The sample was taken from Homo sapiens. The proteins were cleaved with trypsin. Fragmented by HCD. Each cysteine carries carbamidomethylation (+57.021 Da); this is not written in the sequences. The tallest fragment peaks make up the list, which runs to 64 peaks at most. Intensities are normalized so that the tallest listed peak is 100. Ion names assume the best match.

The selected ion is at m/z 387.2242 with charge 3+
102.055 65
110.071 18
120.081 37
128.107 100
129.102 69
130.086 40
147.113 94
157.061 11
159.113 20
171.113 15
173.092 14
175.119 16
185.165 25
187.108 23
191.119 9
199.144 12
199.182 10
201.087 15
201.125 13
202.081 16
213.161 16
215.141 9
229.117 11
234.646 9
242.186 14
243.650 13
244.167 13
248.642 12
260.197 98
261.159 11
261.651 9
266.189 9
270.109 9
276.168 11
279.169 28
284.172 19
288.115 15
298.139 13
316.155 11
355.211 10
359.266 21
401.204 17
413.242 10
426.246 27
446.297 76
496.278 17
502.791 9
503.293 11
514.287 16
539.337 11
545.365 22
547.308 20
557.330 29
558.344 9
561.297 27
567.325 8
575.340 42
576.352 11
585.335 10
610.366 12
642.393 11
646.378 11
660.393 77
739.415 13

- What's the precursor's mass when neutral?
  Computed: 1158.651 Da. Method: (m/z − 1.00728) × 3.

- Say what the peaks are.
  102.055 is imm. E; 128.107 is a1; 129.102 is y1-H2O; 130.086 is y1-NH3; 147.113 is y1; 159.113 is int. SV-CO; 173.092 is int. TA; 185.165 is int. VL-CO; 187.108 is int. SV; 201.087 is int. AE; 213.161 is int. VL; 215.141 is y4-NH3²⁺; 242.186 is y2-H2O; 248.642 is b4-H2O²⁺; 260.197 is y2; 266.189 is b2-H2O; 279.169 is y5-H2O²⁺; 359.266 is y3; 401.204 is b7²⁺; 413.242 is b3; 446.297 is y4; 496.278 is b4-H2O; 502.791 is y9²⁺; 503.293 is y9²⁺+i; 514.287 is b4; 557.330 is y5-H2O; 575.340 is y5; 646.378 is y6

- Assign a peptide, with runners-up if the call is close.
  [Acetyl]-LKETAESVLK
Certainty: 0.99
Next best: nothing close

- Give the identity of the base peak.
  The peak at m/z 128.107 is the ion a1, which here means the first residue (L), charge 1+, minus CO.

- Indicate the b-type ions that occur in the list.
  b3, b4 and b7.